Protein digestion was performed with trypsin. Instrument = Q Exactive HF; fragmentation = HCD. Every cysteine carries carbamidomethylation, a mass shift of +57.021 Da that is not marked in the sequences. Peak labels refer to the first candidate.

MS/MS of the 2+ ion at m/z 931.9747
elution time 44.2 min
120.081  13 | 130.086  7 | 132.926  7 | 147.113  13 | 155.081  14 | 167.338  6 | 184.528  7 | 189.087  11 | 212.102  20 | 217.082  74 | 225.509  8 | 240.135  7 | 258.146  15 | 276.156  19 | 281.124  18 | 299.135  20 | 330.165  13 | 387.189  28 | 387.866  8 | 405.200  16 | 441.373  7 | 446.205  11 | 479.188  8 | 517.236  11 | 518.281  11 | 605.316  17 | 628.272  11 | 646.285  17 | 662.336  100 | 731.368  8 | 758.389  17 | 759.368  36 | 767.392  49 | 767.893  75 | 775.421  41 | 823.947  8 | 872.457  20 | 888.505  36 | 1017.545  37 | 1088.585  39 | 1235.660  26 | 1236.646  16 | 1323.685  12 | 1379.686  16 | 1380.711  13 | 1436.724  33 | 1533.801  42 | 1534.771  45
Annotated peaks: y1 = 147.11; y2 = 276.16; y3 = 405.20; y4 = 518.28; y5 = 605.32; y6 = 662.34; y7 = 775.42; y8 = 888.51; y9 = 1017.55; y10 = 1088.59; y11 = 1235.66; y13 = 1379.69; y14 = 1436.72; y15 = 1533.80; y15²⁺ = 767.39; y16²⁺ = 823.95; b2 = 217.08; b3 = 330.17; y1-NH3 = 130.09; y2-H2O = 258.15; y3-H2O = 387.19; y7-NH3 = 758.39; y17-H2O²⁺ = 872.46; a2 = 189.09; int(PG) = 155.08; int(PGG) = 212.10; int(PGGS) = 299.14; int(PGGSF) = 446.21; imm(F) = 120.08; y15²⁺+i = 767.89
Top hit: TDLPGGSFAELIGSIEEK
P(correct): 0.99
Other possibilities: none
Mods: none
Calculated mass: 1861.9309 Da
Error: +2.1 ppm
Cleavages seen: 15 of 17
Precursor neutral mass: 1861.935 Da